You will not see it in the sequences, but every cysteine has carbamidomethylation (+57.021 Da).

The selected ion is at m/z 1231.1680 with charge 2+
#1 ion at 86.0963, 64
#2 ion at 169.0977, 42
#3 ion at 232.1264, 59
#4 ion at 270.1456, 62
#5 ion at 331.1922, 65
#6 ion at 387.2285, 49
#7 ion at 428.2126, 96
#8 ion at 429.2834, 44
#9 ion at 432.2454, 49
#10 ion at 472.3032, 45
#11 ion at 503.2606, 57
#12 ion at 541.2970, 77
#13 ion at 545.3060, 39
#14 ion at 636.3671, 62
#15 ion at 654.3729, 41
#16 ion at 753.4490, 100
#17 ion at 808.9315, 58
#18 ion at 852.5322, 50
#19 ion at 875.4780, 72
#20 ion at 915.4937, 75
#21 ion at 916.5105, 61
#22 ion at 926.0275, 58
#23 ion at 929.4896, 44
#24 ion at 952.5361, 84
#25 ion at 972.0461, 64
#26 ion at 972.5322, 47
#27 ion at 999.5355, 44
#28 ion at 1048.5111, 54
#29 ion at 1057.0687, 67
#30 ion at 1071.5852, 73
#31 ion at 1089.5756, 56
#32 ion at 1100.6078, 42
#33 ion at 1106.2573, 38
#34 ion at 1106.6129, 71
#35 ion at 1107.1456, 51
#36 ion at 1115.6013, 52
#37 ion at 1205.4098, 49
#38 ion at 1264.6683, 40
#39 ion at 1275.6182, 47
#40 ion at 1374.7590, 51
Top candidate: ADIQLLVYTIDDLIDKLSTVVN
Estimated confidence: almost certain, 99%
Elemental formula: C111H185N25O37; Mass error: -6.0 ppm; Intensity explained: 49%; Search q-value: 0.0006; Residues the ladder does not order: A1-Q4, T9-I14, D15-K16, V21-N22
Annotation:
232.13: y2
331.19: y3
432.25: y4
875.48: y8
428.21: b4
541.30: b5
654.37: b6
753.45: b7
916.51: b8
915.49: b16(2+)
972.05: b17(2+)
1115.60: b20(2+)
636.37: b6-H2O
999.54: b9-H2O
1057.07: b19-H2O(2+)
1106.61: b20-H2O(2+)
86.10: immonium L/I

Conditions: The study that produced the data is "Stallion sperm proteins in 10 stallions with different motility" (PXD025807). Taxon: Equus caballus. The sample: material: spermatozoa; method: reversed-phase UHPLC, positive ESI, Q-TOF, auto MS/MS, label-free. The proteins were cleaved with trypsin. The fragments were produced by CID.